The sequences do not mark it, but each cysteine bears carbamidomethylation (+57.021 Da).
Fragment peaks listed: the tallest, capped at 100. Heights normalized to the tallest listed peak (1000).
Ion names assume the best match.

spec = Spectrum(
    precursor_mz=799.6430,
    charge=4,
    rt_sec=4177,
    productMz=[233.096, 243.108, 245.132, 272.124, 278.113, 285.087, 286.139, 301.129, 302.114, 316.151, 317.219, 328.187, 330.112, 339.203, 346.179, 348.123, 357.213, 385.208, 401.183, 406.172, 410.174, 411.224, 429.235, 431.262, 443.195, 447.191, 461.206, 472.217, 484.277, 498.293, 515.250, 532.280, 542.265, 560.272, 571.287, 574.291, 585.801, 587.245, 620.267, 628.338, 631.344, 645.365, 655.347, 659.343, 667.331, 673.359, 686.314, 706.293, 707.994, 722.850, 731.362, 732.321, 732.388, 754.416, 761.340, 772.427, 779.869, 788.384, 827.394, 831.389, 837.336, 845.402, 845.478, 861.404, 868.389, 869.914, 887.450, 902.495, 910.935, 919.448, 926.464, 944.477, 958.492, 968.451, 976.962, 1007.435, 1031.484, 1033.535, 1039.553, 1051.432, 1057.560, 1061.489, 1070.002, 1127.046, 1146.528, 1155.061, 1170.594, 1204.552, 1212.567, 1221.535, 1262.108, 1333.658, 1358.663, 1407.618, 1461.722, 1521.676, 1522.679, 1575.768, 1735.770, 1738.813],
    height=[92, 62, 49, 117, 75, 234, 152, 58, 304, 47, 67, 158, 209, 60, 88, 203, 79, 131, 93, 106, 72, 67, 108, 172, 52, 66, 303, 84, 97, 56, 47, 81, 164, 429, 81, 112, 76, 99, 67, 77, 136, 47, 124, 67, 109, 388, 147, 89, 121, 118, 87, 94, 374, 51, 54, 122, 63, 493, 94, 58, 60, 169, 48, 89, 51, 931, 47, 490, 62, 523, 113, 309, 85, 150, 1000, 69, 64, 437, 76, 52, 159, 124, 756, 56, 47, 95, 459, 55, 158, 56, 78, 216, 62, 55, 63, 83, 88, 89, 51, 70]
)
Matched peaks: 976.962 y17++, 869.914 y15++, 1070.002 y18++, 919.448 y16++, 788.384 y14++, 902.495 y9, 1170.594 y11, 1033.535 y10, 560.272 b5, 673.359 b6, 732.388 y7, 944.477 b9, 302.114 internal WD, 461.206 internal DTMI, 1333.658 y12, 330.112 internal DTM-H2O, 348.123 internal DTM, 431.262 y4, 542.265 b5-H2O, 1057.560 b10, 328.187 b3, 1212.567 y21++, 286.139 internal DGL, 968.451 y17-NH3++, 631.344 y6, 385.208 internal IVDG, 1061.489 y18-NH3++, 655.347 b6-H2O, 772.427 b7, 722.850 y13-NH3++, 272.124 internal VDG, 926.464 b9-H2O, 667.331 y12++, 429.235 b4, 406.172 internal YNQ, 1155.061 y20++, 401.183 internal WDV, 233.096 internal TM, 861.404 y15-NH3++, 1575.768 y14, 346.179 internal TMI, 731.362 y13++, 472.217 internal DGLW, 532.280 a5, 1262.108 y22++, 585.801 y11++, 1039.553 b10-H2O, 278.113 internal YN, 1738.813 y15, 317.219 y3, 411.224 b4-H2O, 447.191 internal VDTM, 1461.722 y13, 779.869 y14-NH3++, 243.108 internal NQ, 910.935 y16-NH3++, 1358.663 b12, 301.129 internal YH, 754.416 b7-H2O, 245.132 internal MI, 845.478 y8, 645.365 a6, 316.151 internal VDT, 887.450 b8
Proposed sequence: LVDTMIVDGLWDVYNQYHMGITAENVAK, possible, 50% / LVDTMLVDGLWDVYNQYHMGITAENVAK, possible, 50%
Measured neutral mass: 3194.543 Da

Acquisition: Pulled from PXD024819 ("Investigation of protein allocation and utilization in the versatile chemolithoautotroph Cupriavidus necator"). Sample from Cupriavidus necator H16. The sample: strain: H16 (DSM 428); genome: GCA_000009285.2; material: whole cells; setting: chemostat steady state; medium: minimal medium, ammonium limitation (fructose carbon source); dilution rate: 0.25 per hour. The protease here was trypsin. How were the spectra acquired? On Q Exactive HF, using HCD.